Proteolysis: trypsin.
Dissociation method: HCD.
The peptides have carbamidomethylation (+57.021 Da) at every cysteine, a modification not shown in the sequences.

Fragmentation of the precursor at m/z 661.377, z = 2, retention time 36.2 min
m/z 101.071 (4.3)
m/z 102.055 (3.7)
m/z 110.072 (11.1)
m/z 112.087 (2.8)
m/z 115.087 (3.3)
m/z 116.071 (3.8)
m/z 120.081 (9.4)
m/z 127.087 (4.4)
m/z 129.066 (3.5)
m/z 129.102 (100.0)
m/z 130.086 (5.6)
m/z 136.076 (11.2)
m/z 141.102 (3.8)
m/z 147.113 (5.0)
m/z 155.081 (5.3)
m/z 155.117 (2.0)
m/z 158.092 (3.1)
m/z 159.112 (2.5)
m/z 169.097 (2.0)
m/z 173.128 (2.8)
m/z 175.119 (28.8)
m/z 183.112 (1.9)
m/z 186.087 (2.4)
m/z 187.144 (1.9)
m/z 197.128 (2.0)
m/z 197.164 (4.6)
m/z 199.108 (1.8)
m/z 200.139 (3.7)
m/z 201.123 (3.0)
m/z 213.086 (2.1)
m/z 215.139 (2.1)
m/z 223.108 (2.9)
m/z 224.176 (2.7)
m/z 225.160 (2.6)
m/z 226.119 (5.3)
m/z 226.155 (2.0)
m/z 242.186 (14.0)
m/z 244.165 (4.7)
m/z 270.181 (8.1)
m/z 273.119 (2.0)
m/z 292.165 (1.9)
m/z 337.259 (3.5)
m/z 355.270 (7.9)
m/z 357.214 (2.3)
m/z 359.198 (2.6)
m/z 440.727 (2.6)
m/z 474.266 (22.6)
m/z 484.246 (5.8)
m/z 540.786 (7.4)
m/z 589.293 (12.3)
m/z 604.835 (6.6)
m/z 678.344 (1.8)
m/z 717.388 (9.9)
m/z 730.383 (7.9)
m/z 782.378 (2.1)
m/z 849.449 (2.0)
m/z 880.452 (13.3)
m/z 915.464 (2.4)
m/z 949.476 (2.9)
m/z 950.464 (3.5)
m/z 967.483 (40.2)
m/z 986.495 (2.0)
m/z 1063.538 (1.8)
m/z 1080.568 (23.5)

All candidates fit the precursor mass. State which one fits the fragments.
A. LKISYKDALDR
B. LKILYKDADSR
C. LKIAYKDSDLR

The peptide is LKISYKDALDR (A). Matched b and y ions per candidate: 14 for A, 8 for B and 8 for C.

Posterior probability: 99%
Assigned peaks:
967.483	y8
175.119	y1
1080.568	y9
474.266	y4
242.186	b2
880.452	y7
589.293	y5
136.076	immonium Y
717.388	y6
355.270	b3
540.786	y9^2+
604.835	y10^2+
484.246	y8^2+
337.259	b3-H2O
950.464	y8-NH3
158.092	y1-NH3
201.123	internal-IS
949.476	y8-H2O
173.128	internal-IS-CO
112.087	immonium R-NH3
224.176	b2-H2O
440.727	y7^2+
225.160	b2-NH3
359.198	y6^2+
273.119	y2-NH3
292.165	internal-YK
183.112	internal-IS-H2O
1063.538	y9-NH3